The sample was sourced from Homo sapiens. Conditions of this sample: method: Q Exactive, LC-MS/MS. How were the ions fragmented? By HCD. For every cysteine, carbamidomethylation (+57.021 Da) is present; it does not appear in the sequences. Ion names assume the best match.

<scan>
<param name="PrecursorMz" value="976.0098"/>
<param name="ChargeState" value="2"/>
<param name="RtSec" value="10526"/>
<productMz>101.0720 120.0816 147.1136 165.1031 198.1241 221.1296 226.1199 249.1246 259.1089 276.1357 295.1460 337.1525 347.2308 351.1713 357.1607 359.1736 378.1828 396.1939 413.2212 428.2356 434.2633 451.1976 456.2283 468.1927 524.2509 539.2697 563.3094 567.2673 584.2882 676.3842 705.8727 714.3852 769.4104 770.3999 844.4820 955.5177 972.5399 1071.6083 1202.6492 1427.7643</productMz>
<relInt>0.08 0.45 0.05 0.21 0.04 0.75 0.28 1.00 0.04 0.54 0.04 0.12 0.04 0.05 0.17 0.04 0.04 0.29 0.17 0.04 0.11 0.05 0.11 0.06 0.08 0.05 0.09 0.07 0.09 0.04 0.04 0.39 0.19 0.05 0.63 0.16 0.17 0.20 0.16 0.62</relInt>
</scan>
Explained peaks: 249.12: b2; 221.13: a2; 844.48: y8; 1427.76: y13; 276.14: internal FQ; 120.08: immonium F; 714.39: y13++; 396.19: b3; 226.12: internal QP; 1071.61: y10; 769.41: y14-H2O++; 972.54: y9; 357.16: internal PQM; 1202.65: y11; 955.52: y9-NH3; 456.23: internal PQMV; 434.26: y4; 584.29: internal PQMVQ; 563.31: y5; 524.25: b4; 101.07: immonium Q; 147.11: y1; 705.87: y13-NH3++; 347.23: y3; 378.18: b3-H2O; 359.17: internal QMV; 295.15: internal FF; 676.38: y6; 198.12: internal QP-CO
Candidate sequences:
- TFFQPQMVQPALESSLK: near certain
Error: +6.6 ppm; Intensity explained: 88%; Organism: Homo sapiens; Order not fixed by the main ion series: T1-F2, P5-Q6, P10-A11, S15-L16